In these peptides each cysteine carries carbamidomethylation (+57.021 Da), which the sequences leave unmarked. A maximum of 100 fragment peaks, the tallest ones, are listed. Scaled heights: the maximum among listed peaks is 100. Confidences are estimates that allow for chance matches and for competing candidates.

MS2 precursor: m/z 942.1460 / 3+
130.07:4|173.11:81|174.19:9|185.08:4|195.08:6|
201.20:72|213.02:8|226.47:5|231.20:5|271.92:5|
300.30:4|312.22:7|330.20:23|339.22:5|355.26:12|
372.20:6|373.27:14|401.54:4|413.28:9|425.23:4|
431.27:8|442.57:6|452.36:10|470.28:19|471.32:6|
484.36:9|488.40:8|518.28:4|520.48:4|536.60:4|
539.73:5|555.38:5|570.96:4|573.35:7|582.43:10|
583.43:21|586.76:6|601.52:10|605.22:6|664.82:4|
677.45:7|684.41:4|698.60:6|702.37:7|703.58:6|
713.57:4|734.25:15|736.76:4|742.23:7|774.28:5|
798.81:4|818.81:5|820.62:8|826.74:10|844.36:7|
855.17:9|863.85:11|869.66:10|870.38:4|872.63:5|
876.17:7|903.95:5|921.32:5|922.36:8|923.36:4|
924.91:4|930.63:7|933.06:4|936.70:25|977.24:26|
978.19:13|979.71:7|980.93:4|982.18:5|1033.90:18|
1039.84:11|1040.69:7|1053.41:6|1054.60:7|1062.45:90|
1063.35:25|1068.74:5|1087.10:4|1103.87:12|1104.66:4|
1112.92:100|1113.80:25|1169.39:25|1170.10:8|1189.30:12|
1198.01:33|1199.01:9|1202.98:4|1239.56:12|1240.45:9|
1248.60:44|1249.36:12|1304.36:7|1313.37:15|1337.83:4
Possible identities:
1. SLETGLTGLDEIEIEGLGKGDDHNAIK [99%]
Mods: none
Elemental formula: C120H198N32O46
Explained intensity: 55%
Residues whose order the peaks leave open: S1-L2, D10-E11, I12-E13, E15-L17, G18-D22, H23-K27
Fragment ions: y1-NH3 = 130.07; a2 = 173.11; b2 = 201.20; b3-H2O = 312.22; b3 = 330.20; b4-H2O = 413.28; b4 = 431.27; b5-H2O = 470.28; b5-H2O isotope = 471.32; b5 = 488.40; y5 = 582.43; b6-H2O = 583.43; b6 = 601.52; y13++ = 677.45; b7-H2O = 684.41; b7 = 702.37; y14++ = 734.25; y16++ = 855.17; b9 = 872.63; y18++ = 977.24; y19++ = 1033.90; y10 = 1054.60; y20++ = 1062.45; y21++ = 1112.92; y22++ = 1169.39; y23++ = 1198.01; y24++ = 1248.60

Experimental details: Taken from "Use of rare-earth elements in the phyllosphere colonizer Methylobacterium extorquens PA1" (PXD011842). Sample species: Methylorubrum extorquens PA1. The sample: strain: PA1; material: bacterial cells. Peptides were produced with trypsin as the protease. Acquisition: HCD on Orbitrap Fusion. Fragment m/z values are accurate only to about 0.5.